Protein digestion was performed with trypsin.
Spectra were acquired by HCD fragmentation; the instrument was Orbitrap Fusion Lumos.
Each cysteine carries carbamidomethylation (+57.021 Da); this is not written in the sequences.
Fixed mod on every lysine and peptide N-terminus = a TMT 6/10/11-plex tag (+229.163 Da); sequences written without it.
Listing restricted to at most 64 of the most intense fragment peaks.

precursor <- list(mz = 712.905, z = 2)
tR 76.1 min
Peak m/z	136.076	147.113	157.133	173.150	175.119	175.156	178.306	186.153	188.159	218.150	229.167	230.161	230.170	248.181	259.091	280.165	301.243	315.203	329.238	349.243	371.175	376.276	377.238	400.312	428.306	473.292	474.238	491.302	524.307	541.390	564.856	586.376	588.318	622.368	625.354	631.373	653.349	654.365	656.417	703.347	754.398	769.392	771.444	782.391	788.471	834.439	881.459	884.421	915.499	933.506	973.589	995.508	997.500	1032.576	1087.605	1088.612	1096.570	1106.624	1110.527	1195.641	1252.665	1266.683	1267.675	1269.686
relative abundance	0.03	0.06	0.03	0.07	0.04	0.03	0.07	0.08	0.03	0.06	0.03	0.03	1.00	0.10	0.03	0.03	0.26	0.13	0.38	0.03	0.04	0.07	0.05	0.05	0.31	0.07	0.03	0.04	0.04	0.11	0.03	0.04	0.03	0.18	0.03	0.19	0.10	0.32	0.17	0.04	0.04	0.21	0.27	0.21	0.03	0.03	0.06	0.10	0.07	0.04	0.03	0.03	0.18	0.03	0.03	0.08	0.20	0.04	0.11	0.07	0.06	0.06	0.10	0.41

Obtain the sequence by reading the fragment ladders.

Converting the precursor at m/z 712.905 (2+) to neutral mass gives 1423.795 Da.

Stepping through the y ions from the C-terminus, beginning from water plus a proton (19.018):
y 654.365: +635.347 = an unresolved gap
y 769.392: +115.027 = D
y 884.421: +115.029 = D
y 997.500: +113.079 = L/I
y 1096.570: +99.070 = V
Gap between the last y ion and the whole peptide (MH+): 328.23 = V with the terminal +229.16

Stepping through the b ions from the N-terminus, beginning from a proton (1.007):
b1 329.238: +328.231 = V with the terminal +229.16
b2 428.306: +99.068 = V
b3 541.390: +113.084 = L/I
b4 656.417: +115.027 = D
b5 771.444: +115.027 = D
Subtracting water and the last b ion from MH+: 635.35 = an unresolved gap

Together the steps give VVLDD<635.347>, with each open stretch written as its mass. Read L as L or I.

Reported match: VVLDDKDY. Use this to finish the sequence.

635.347: K[TMT6plex]DY, 635.348 by calculation
Calculated mass 1423.796 Da; observed 1423.795 Da.

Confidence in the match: confident
Assigned peaks: 136.076 immonium Y, 230.170 tag ion, 301.243 a1, 329.238 b1, 400.312 a2, 428.306 b2, 473.292 internal DK, 541.390 b3, 564.856 b6(2+), 588.318 internal DDK, 622.368 b7(2+), 654.365 y3, 656.417 b4, 703.347 internal DDKD, 769.392 y4, 771.444 b5, 884.421 y5, 997.500 y6, 1096.570 y7